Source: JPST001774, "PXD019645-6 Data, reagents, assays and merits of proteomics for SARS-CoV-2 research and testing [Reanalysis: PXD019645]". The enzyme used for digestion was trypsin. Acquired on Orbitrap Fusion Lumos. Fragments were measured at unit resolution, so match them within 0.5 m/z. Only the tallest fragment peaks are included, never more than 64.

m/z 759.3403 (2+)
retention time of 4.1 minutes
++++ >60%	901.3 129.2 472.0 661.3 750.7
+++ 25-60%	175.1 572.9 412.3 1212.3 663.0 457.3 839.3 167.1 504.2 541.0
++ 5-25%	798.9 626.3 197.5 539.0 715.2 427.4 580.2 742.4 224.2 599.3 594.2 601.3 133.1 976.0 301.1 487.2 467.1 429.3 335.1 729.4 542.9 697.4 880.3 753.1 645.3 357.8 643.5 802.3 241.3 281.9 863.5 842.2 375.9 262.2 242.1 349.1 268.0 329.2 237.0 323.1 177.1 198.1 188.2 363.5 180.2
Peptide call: KINTC(cam)WQDHC(cam)R
Confidence in the match: 0.99
Precursor error: -0.2 ppm; Share of listed intensity explained: 35%; Measured neutral mass: 1516.666 Da; Order taken from the database: K1-T4, Q7-D8
Peak annotations: y1 175.1; b2-H2O 224.2; y2 335.1; a4 429.3; b4 457.3; y3 472.0; y8-H2O^2+ 572.9; b5-H2O 599.3; y5 715.2; parent-H2O^2+ 750.7; y6 901.3